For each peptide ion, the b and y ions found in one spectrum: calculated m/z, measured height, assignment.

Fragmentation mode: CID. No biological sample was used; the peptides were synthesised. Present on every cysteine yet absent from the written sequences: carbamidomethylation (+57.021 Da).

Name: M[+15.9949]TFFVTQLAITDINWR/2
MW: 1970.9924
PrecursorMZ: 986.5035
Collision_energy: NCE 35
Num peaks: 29
361.198 105 y(2)
396.159 26 b(3)
475.241 237 y(3)
494.764 26 y(8)²⁺
543.227 79 b(4)
588.325 210 y(4)
642.296 79 b(5)
665.859 26 y(11)²⁺
703.352 421 y(5)
715.394 184 y(12)²⁺
743.343 79 b(6)
788.928 53 y(13)²⁺
804.400 999 y(6)
862.462 237 y(14)²⁺
871.402 184 b(7)
912.986 105 y(15)²⁺
917.484 631 y(7)
1055.523 263 b(9)
1101.605 263 y(9)
1168.607 368 b(10)
1229.664 131 y(10)
1269.655 158 b(11)
1330.711 500 y(11)
1384.682 79 b(12)
1429.780 158 y(12)
1497.766 131 b(13)
1576.848 131 y(13)
1611.809 79 b(14)
1797.888 53 b(15)

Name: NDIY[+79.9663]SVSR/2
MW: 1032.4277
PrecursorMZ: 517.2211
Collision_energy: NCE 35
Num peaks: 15
175.119 30 y(1)
230.077 190 b(2)
262.151 90 y(2)
343.161 450 b(3)
361.219 30 y(3)
402.686 160 y(6)²⁺
448.251 140 y(4)
460.200 110 y(7)²⁺
586.191 80 b(4)
673.223 20 b(5)
691.281 999 y(5)
772.291 10 b(6)
804.365 430 y(6)
859.323 30 b(7)
919.392 20 y(7)

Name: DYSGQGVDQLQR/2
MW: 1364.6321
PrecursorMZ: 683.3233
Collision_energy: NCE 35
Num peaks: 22
279.098 100 b(2)
303.178 180 y(2)
366.130 100 b(3)
416.262 190 y(3)
423.151 30 b(4)
472.251 60 y(8)²⁺
500.762 130 y(9)²⁺
544.320 769 y(4)
551.210 210 b(5)
608.231 80 b(6)
625.810 80 y(11)²⁺
659.347 999 y(5)
707.299 280 b(7)
758.416 170 y(6)
815.437 919 y(7)
822.326 90 b(8)
943.496 110 y(8)
950.385 100 b(9)
1000.517 310 y(9)
1063.469 160 b(10)
1087.549 170 y(10)
1191.528 190 b(11)

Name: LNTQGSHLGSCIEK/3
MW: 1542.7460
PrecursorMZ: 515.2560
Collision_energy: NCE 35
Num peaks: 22
195.123 10 y(3)²⁺
228.134 110 b(2)
276.155 10 y(2)
329.182 30 b(3)
369.680 10 b(7)²⁺
403.707 50 y(7)²⁺
426.222 20 b(8)²⁺
454.733 20 b(9)²⁺
457.241 20 b(4)
472.237 110 y(8)²⁺
498.249 170 b(10)²⁺
544.264 240 y(10)²⁺
578.264 10 b(11)²⁺
601.294 10 b(6)
608.293 130 y(11)²⁺
634.806 20 b(12)²⁺
636.302 20 y(5)
658.817 999 y(12)²⁺
693.324 200 y(6)
699.328 40 b(13)²⁺
715.838 290 y(13)²⁺
806.408 40 y(7)